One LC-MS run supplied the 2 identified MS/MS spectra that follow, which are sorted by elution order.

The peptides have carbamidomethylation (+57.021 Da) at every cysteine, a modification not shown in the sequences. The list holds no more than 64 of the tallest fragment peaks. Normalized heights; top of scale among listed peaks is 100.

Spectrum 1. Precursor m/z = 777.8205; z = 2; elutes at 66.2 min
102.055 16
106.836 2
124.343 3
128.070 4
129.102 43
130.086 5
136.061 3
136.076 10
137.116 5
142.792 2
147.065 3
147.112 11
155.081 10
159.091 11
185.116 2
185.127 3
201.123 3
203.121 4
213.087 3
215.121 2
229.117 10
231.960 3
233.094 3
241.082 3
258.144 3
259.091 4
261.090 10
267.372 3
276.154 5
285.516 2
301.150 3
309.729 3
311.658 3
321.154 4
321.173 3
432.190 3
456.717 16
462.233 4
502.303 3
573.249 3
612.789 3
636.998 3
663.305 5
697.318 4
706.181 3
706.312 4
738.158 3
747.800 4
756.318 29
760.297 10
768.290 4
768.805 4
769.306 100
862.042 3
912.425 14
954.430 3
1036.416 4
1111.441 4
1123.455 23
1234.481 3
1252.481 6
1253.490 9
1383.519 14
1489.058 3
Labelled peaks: 102.055 imm. E; 129.102 y1-H2O+; 130.086 y1-NH3+; 147.112 y1+; 159.091 imm. W; 233.094 internal ME-CO; 241.082 internal EE-H2O; 258.144 y2-H2O+; 259.091 internal EE; 261.090 internal ME; 276.154 y2+; 432.190 b3+; 462.233 y3+; 663.305 y5+; 768.805 precursor-H2O++; 769.306 precursor-NH3++; 1036.416 y8+; 1123.455 y9+; 1234.481 y10-H2O+; 1252.481 y10+; 1383.519 y11+
Proposed sequence: (+43.01)-KMESEEDSNWEK (98%)

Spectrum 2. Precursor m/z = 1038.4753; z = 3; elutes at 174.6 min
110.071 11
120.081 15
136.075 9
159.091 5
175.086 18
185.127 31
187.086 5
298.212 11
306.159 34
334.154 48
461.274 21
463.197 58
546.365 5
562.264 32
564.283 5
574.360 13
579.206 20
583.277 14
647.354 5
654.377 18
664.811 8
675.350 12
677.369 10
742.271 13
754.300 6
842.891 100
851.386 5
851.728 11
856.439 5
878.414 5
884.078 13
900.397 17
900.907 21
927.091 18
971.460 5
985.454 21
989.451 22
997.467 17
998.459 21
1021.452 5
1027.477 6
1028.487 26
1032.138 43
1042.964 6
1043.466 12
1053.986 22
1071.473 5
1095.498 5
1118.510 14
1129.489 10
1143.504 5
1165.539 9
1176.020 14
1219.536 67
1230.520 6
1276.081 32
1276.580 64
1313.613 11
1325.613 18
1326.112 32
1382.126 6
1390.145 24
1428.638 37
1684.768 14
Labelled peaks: 110.071 imm. H; 120.081 imm. F; 136.075 imm. Y; 159.091 imm. W; 185.127 internal AI; 306.159 a2+; 334.154 b2+; 463.197 b3+; 562.264 b4+; 675.350 b5+; 884.078 y24+++; 927.091 y25+++; 985.454 y18++; 1032.138 precursor-H2O+++; 1053.986 y19++; 1118.510 y20++; 1143.504 b9+; 1176.020 y21++; 1219.536 y22++; 1276.081 y23++; 1276.580 y23++ isotope; 1325.613 y24++; 1326.112 y24++ isotope; 1390.145 y25++
Proposed sequence: FWEVISDEHAIDSAGTYHGDSHLQLER via the M+1 peak (90%)

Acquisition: The sample under study is from Homo sapiens. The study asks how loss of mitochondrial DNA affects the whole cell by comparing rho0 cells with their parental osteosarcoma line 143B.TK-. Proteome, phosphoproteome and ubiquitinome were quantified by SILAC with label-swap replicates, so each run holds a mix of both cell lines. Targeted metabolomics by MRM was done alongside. Conditions of this sample: material: cells; strain: 143B.TK- and its rho0 derivative (mixed); method: SILAC labelling, Q Exactive; silac mix: rho0 cells versus parental 143B.TK- cells; fraction: pH 3. Digestion: trypsin. Frag. method: HCD.